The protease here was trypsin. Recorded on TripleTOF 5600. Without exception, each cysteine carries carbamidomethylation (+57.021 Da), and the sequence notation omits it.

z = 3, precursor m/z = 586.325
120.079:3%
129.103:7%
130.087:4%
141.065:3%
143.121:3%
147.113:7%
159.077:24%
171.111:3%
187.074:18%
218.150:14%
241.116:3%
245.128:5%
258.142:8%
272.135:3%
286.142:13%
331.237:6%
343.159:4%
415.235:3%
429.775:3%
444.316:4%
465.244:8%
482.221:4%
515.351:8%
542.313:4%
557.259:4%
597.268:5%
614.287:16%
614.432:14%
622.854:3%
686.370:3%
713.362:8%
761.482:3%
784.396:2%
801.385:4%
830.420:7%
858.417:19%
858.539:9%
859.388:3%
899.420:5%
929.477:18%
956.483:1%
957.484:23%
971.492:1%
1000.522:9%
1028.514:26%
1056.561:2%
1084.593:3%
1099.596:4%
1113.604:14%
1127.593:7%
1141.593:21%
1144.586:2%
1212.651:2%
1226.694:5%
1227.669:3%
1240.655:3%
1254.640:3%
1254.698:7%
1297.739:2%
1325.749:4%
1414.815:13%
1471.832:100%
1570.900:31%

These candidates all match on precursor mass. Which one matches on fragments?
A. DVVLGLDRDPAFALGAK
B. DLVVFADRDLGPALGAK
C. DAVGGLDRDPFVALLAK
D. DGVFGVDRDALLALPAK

DAVGGLDRDPFVALLAK, candidate C. Matched b and y fragment ions: 2 for A, 3 for B, 18 for C and 2 for D.

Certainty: high, 99%
Identified fragments: 120.079 = imm. F; 129.103 = y1-18; 130.087 = y1-17; 147.113 = y1; 159.077 = a2; 187.074 = b2; 218.150 = y2; 245.128 = internal PF; 258.142 = a3; 272.135 = internal DR; 286.142 = b3; 331.237 = y3; 343.159 = b4; 415.235 = internal PFVA; 429.775 = y8(2+); 444.316 = y4; 515.351 = y5; 614.432 = y6; 622.854 = y11(2+); 761.482 = y7; 784.396 = b8; 858.539 = y8; 899.420 = b9; 1226.694 = y11-18; 1227.669 = y11-17; 1414.815 = y13; 1471.832 = y14; 1570.900 = y15